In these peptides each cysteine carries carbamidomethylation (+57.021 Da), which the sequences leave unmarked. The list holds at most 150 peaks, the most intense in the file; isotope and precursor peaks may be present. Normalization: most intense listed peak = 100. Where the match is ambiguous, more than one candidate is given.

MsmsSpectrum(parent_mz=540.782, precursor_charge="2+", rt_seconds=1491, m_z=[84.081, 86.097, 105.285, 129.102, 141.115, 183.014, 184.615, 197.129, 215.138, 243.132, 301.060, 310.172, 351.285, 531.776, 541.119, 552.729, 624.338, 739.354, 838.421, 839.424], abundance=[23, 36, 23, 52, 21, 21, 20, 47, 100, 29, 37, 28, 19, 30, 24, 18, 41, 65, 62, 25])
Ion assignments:
310.172	y2
739.354	y6
838.421	y7
243.132	b2
129.102	y1-H2O
215.138	a2
531.776	p-H2O 2+
84.081	imm(K-NH3)
86.097	imm(L/I)
839.424	y7 iso1
Best match: EIVDGKEYK
Estimated probability: 0.99
Modifications: none
Intensity explained: 62%
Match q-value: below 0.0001
From protein: Thioredoxin reductase (BATR1942_15300, A0ABM5M1P7)
Location: 86-94
Taxon: Bacillus atrophaeus
Neutral mass: 1079.549 Da
Residues whose order the peaks leave open: E1-I2, D4-E7, Y8-K9

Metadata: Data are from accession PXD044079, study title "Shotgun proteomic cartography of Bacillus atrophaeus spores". The sample was taken from Bacillus atrophaeus ATCC 9372. Conditions of this sample: strain: ATCC 9372; material: spores; extract: SDS-PAGE single band, trypsin digest. For digestion, trypsin was used. Instrument for these spectra: Q Exactive HF.